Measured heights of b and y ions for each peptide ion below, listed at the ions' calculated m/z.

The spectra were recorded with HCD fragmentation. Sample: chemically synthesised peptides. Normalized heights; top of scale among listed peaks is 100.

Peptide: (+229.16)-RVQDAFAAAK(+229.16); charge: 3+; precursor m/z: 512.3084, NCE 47
193.64 11 b1^2
243.17 2 b2^2
307.20 11 b3^2
364.72 100 b4^2
376.28 35 y1
386.27 5 b1
400.23 18 b5^2
447.31 32 y2
473.77 13 b6^2
485.34 9 b2
509.29 9 b7^2
518.35 22 y3
544.81 2 b8^2
589.39 14 y4
613.40 3 b3
728.43 21 b4
736.46 2 y5
799.46 6 b5
807.49 2 y6
946.53 3 b6
1017.57 2 b7

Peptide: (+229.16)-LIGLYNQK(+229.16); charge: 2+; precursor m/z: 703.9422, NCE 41
343.25 100 b1
376.28 37 y1
456.34 31 b2
504.33 19 y2
513.36 52 b3
618.38 28 y3
626.44 31 b4
781.44 22 y4
789.51 16 b5
894.52 7 y5
903.55 10 b6
951.55 23 y6
1031.61 4 b7
1064.63 14 y7

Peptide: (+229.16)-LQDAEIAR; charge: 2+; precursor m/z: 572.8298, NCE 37
175.12 76 y1
246.16 7 y2
343.25 23 b1
359.24 29 y3
471.31 12 b2
488.28 2 y4
559.32 79 y5
586.34 73 b3
657.38 25 b4
674.35 9 y6
786.42 100 b5
802.41 23 y7
899.50 26 b6
970.54 19 b7

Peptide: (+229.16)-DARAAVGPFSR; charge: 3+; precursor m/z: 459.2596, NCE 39
175.12 33 y1
253.64 10 y4^2
262.15 7 y2
282.15 4 y5^2
286.67 22 b3^2
322.19 5 b4^2
345.20 47 b1
357.71 11 b5^2
407.24 7 b6^2
409.22 10 y3
416.23 7 b2
435.75 64 b7^2
480.77 2 y9^2
484.28 16 b8^2
506.27 16 y4
516.29 100 y10^2
557.81 12 b9^2
563.29 47 y5
601.33 7 b10^2
662.36 16 y6
733.40 11 y7
804.44 14 y8
870.50 1 b7

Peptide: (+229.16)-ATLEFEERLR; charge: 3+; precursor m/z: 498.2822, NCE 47
175.12 97 y1
222.66 18 y3^2
287.18 26 y4^2
288.20 26 y2
301.21 44 b1
402.26 100 b2
425.23 15 y6^2
444.30 8 y3
515.34 40 b3
546.30 6 y8^2
596.82 4 y9^2
644.38 39 b4
791.45 4 b5
849.46 4 y6
978.50 3 y7

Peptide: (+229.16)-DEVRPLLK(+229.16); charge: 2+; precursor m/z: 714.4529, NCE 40
345.20 48 b1
350.25 3 y4^2
376.28 71 y1
428.30 9 y5^2
474.24 55 b2
477.84 40 y6^2
489.36 24 y2
526.82 2 b7^2
542.36 55 y7^2
573.31 30 b3
602.44 10 y3
699.50 100 y4
729.41 28 b4
855.60 5 y5
939.55 4 b6
954.67 11 y6
1052.63 10 b7
1083.71 10 y7

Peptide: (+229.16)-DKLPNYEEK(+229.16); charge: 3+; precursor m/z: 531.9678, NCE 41
293.69 13 b3^2
342.22 8 b4^2
345.20 50 b1
376.28 100 y1
399.24 2 b5^2
473.29 94 b2
480.77 2 b6^2
505.32 91 y2
586.38 60 b3
634.36 68 y3
683.43 8 b4
797.42 37 y4
911.47 12 y5
1008.52 3 y6

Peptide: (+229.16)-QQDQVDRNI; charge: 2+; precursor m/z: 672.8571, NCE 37
246.14 7 y2
358.23 37 b1
402.25 74 y3
486.29 15 b2
517.27 7 y4
550.29 37 b7^2
601.31 100 b3
607.31 19 b8^2
729.37 44 b4
744.40 63 y6
828.44 22 b5
859.43 7 y7
943.47 52 b6
987.49 19 y8

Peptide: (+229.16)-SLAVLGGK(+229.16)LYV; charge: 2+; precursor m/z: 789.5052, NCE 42
317.20 61 b1
430.29 55 b2
501.32 100 b3
592.89 30 b8^2
600.39 68 b4
649.43 10 b9^2
713.48 29 b5
730.97 3 b10^2
751.49 7 y4
770.50 12 b6
808.51 10 y5
827.52 7 b7
865.53 28 y6
978.62 23 y7
1077.69 8 y8
1148.72 5 y9
1261.81 3 y10

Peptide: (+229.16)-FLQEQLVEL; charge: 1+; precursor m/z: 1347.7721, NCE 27
377.24 12 b1
490.32 14 b2
618.38 23 b3
747.42 35 b4
858.46 2 y7
875.48 52 b5
971.54 2 y8
988.57 76 b6
1087.63 100 b7
1216.68 65 b8

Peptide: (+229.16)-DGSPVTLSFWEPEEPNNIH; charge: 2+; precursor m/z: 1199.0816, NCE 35
156.08 100 y1
269.16 20 y2
345.20 22 b1
383.20 12 y3
489.25 52 b3
594.30 80 y5
685.37 46 b5
786.42 60 b6
899.50 61 b7
949.44 56 y8
986.54 68 b8
1133.60 40 b9
1319.68 43 b10
1448.73 80 b11

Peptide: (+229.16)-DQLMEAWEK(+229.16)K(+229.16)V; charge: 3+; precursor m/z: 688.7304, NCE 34
345.20 100 b1
416.80 74 y3^2
473.26 57 b2
475.34 35 y2
481.33 30 y4^2
574.37 31 y5^2
586.34 57 b3
609.88 83 y6^2
674.41 24 y7^2
717.38 35 b4
739.93 39 y8^2
795.42 37 b9^2
796.47 31 y9^2
832.60 17 y3
846.42 70 b5
860.50 50 y10^2
917.46 44 b6
961.64 15 y4
1103.54 19 b7
1147.72 11 y5
1218.76 9 y6
1232.58 19 b8

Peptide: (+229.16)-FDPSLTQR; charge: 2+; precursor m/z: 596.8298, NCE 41
175.12 20 y1
303.18 4 y2
377.24 10 b1
404.23 3 y3
492.27 57 b2
589.32 3 b3
676.35 16 b4
701.39 100 y6
789.43 8 b5
816.42 2 y7
890.48 2 b6
1018.54 2 b7